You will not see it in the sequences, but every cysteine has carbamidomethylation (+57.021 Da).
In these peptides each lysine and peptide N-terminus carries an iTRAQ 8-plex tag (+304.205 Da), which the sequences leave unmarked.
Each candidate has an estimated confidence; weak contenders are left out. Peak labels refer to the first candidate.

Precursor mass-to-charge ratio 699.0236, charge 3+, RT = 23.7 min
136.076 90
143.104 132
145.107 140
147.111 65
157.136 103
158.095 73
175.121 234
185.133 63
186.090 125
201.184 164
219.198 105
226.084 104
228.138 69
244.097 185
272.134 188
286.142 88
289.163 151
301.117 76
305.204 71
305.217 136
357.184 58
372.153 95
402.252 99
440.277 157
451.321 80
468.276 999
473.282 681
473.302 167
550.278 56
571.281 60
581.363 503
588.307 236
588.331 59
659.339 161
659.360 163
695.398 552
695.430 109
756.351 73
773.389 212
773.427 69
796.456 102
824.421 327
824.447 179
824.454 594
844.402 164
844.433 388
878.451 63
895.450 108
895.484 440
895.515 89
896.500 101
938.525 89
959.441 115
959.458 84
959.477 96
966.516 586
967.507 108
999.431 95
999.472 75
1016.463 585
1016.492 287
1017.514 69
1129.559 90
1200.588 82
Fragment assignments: {"immonium Y": 136.08, "y1-NH3+": 158.10, "y1+": 175.12, "y2-NH3+": 272.13, "y5-NH3++": 286.14, "y2+": 289.16, "int. DANA": 372.15, "y3+": 402.25, "a1+": 440.28, "b1+": 468.28, "y4+": 473.28, "y5-NH3+": 571.28, "b2+": 581.36, "y5+": 588.31, "y6+": 659.34, "b3+": 695.40, "y7-NH3+": 756.35, "y7+": 773.39, "a4+": 796.46, "b4+": 824.45, "y8+": 844.43, "b5-NH3+": 878.45, "b5+": 895.48, "a6+": 938.53, "y9+": 959.46, "b6+": 966.52, "y10-NH3+": 999.43, "y10+": 1016.46, "y11+": 1129.56, "y12+": 1200.59}
Putative peptide: YLNEAALGDANADAINR
P(correct): 0.99
Chemical formula: C82[13C]7H143N26[15N]O31
Calculated mass: 2094.0649 Da
Mass error: -7.6 ppm
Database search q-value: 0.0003
Protein match: Ribulose bisphosphate carboxylase/oxygenase activase, chloroplastic (Ahy_A03g011375, A0A445DQJ5)
Protein positions: 479-495
Taxon: Arachis hypogaea
Precursor neutral mass: 2094.049 Da
Residues the ladder does not order: none

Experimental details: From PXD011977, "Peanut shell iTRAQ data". The sample was sourced from Arachis hypogaea. Experimental condition: run type: fraction series; material: shell; extract: high-pH reversed-phase peptide fraction; itraq channels: mixed treatment conditions. Proteins were cut into peptides with trypsin. Instrument for these spectra: TripleTOF 5600.